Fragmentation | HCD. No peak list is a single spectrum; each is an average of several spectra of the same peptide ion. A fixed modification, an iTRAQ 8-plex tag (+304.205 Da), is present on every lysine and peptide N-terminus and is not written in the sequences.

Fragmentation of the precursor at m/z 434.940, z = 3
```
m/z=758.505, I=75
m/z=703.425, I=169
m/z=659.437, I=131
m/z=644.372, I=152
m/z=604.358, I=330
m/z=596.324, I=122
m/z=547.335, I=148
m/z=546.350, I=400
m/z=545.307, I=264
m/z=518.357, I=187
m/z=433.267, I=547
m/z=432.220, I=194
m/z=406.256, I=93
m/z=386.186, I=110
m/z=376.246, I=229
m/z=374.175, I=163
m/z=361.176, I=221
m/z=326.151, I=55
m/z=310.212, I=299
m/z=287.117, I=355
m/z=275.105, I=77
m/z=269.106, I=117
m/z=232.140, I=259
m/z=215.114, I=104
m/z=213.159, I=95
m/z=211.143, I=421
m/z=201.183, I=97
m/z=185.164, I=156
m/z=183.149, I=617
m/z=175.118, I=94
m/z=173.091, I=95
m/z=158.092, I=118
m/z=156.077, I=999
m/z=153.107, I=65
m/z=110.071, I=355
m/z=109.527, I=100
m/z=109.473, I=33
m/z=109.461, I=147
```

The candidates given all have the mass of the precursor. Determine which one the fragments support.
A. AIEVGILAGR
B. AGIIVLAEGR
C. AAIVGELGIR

Answer: B

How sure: very high
Marked peaks: 433.267 = b2 | 546.350 = b3 | 545.307 = y5 | 232.140 = y2 | 376.246 = b1 | 361.176 = y3 | 432.220 = y4 | 518.357 = a3 | 644.372 = y6 | 659.437 = b4 | 158.092 = y1-NH3 | 215.114 = y2-NH3 | 175.118 = y1 | 758.505 = b5